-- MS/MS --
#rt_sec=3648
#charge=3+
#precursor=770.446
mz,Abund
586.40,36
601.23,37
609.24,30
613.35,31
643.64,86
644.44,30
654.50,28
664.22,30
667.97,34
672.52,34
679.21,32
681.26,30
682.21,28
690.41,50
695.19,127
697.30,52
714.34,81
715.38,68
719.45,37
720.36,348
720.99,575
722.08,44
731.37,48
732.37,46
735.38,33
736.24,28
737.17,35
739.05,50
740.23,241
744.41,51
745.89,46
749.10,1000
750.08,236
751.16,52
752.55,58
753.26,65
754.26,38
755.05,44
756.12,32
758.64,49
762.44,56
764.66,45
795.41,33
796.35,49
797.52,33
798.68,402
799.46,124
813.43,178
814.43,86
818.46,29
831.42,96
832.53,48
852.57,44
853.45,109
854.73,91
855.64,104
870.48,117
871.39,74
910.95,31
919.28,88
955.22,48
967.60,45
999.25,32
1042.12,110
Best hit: NISSAQIVGPGPK(+229.16)PEASAK(+229.16)
Certainty: 99%
Formula: C96[13C]8H175N25[15N]2O31; Calculated monoisotopic mass: 2308.3156 Da; Intensity explained: 49%; Cleavages seen: 7 of 18; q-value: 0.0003; Protein match: IST1 homolog (IST1, P53990); Measured neutral mass: 2308.316 Da; Order not shown by the fragments: N1-A5, P10-G11, P12-K13, P14-K19
Interpreted peaks: 601.23: b6 | 643.64: y8²⁺ | 714.34: b7 | 720.36: y10²⁺ | 740.23: b13²⁺ or y11-H2O²⁺ | 749.10: y11²⁺ | 798.68: y12²⁺ | 813.43: b8 | 814.43: b8 M+1 | 831.42: y6 | 832.53: y6 M+1 | 853.45: b15²⁺ or b9-NH3 | 870.48: b9 | 871.39: b9 M+1 | 919.28: y14²⁺

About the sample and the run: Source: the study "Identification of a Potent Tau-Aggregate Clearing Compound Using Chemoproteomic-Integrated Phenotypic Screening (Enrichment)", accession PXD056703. Sample origin: Homo sapiens. Sample details: strain: SH-SY5Y; material: cell lysate; extract: streptavidin enrichment of probe-labelled proteins. Peptides were generated by digestion with trypsin. Acquisition: CID on Orbitrap Fusion Lumos. Fragment m/z values are accurate only to about 0.5.